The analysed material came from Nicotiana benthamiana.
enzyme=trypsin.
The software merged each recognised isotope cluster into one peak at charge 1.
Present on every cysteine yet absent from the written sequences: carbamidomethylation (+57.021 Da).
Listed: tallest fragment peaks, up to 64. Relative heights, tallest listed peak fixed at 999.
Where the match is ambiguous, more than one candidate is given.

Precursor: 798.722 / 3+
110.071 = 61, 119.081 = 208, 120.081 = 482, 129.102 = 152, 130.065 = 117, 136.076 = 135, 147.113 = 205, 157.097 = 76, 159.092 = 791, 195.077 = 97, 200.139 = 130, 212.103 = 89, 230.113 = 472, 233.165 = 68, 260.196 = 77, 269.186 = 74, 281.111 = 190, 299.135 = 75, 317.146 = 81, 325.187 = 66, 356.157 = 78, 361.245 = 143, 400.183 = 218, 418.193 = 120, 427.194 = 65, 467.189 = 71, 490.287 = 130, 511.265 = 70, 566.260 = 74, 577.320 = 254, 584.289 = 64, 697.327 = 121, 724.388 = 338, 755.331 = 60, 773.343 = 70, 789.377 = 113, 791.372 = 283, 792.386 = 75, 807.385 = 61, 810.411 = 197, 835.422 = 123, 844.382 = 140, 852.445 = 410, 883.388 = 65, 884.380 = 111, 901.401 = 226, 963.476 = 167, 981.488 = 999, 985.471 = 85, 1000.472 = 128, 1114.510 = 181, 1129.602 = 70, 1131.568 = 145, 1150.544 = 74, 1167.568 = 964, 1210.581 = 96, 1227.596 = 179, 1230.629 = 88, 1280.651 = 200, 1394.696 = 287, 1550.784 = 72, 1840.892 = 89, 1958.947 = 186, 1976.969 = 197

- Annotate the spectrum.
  {"Imm-F": 120.081, "y1-H2O": 129.102, "y1": 147.113, "internal GV": 157.097, "Imm-W": 159.092, "b2-H2O": 212.103, "b2": 230.113, "y2": 260.196, "b3-H2O": 299.135, "b3": 317.146, "internal PSGN": 356.157, "y3": 361.245, "b4-H2O": 400.183, "b4": 418.193, "internal PSGNA": 427.194, "y4": 490.287, "y5": 577.320, "y9++": 584.289, "y6": 724.388, "b8-H2O": 755.331, "b8": 773.343, "y7-NH3": 835.422, "b9": 844.382, "y7": 852.445, "b10-H2O": 883.388, "b10-NH3": 884.380, "b10": 901.401, "y8-H2O": 963.476, "y8": 981.488, "b11": 1000.472, "b12": 1114.510, "y9-NH3": 1150.544, "y9": 1167.568, "b13": 1227.596, "y10": 1280.651, "y11": 1394.696, "y13": 1550.784, "y18-H2O": 1958.947, "y18": 1976.969}

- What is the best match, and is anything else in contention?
  TQSTPSGNAGVNLWEQFSETLK
ID confidence: near certain
Not ruled out: none close

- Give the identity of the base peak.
  The ion y8 gives the peak at m/z 981.488; it corresponds to the last 8 residues (EQFSETLK), charge 1+.

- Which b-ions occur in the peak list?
  b2, b3, b4, b8, b9, b10, b11, b12 and b13.

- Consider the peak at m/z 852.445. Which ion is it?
  That peak, m/z 852.445, is y7: the last 7 residues (QFSETLK), charge 1+.